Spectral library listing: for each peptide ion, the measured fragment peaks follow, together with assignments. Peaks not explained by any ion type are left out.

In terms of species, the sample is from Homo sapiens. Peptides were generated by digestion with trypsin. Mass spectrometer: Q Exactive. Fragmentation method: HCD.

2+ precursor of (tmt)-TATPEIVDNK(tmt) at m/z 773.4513
230.171 (int. 100) <whole tag>
303.223 (int. 8) <a1>
331.219 (int. 20) <b1>
340.187 (int. 5) <int PEI>
374.262 (int. 8) <a2>
376.276 (int. 25) <y1>
402.256 (int. 29) <b2>
473.292 (int. 5) <y2-NH3>
475.309 (int. 12) <a3>
490.319 (int. 41) <y2>
503.304 (int. 34) <b3>
605.348 (int. 16) <y3>
701.406 (int. 5) <a5>
704.414 (int. 12) <y4>
729.398 (int. 17) <b5>
764.444 (int. 5) <prec-H2O 2+>
764.939 (int. 6) <prec-NH3 2+>
842.482 (int. 8) <b6>
941.556 (int. 6) <b7>
1043.596 (int. 27) <y7>
1056.579 (int. 11) <b8>
1144.647 (int. 5) <y8>
Confidence: high, 99%